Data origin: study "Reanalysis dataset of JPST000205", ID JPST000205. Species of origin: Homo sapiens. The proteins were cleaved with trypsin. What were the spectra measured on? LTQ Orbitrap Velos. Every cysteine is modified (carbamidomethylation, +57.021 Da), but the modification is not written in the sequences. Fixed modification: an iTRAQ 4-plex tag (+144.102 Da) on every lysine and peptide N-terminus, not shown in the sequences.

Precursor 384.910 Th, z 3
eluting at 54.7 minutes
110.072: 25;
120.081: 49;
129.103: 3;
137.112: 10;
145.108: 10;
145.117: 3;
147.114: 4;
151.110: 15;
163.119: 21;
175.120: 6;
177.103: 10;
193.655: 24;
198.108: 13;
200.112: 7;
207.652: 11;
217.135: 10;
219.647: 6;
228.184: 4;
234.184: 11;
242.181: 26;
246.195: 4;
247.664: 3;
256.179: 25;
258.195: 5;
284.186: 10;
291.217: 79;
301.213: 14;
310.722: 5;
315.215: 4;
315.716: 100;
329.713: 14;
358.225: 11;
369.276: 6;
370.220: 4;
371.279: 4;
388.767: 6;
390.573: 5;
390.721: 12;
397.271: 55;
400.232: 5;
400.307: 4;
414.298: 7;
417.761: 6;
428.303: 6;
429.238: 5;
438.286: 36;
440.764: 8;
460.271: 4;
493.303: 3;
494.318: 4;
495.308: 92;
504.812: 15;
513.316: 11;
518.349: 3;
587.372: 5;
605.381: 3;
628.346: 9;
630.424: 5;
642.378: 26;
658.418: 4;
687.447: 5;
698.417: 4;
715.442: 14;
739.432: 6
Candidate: RIPFGFK, 99%
Modified residues: only the fixed ones
Theoretical neutral mass: 1151.7059 Da
Share of listed intensity explained: 54%
Protein: DNA-directed RNA polymerase II subunit RPB1 (POLR2A, P24928)
Location: 797-803
Protein's organism: Homo sapiens
Observed mass: 1151.708 Da
Stretches of unproven order: none
Fragment annotation:
* 120.081 = immonium F
* 145.108 = tag ion
* 151.110 = b1++
* 207.652 = b2++
* 219.647 = y2++
* 247.664 = b3-NH3++
* 256.179 = b3++
* 291.217 = y1
* 301.213 = b1
* 329.713 = b4++
* 358.225 = b5++
* 370.220 = y5++
* 397.271 = b2-NH3
* 414.298 = b2
* 438.286 = y2
* 495.308 = y3
* 630.424 = a4
* 642.378 = y4
* 658.418 = b4
* 687.447 = a5
* 698.417 = b5-NH3
* 715.442 = b5
* 739.432 = y5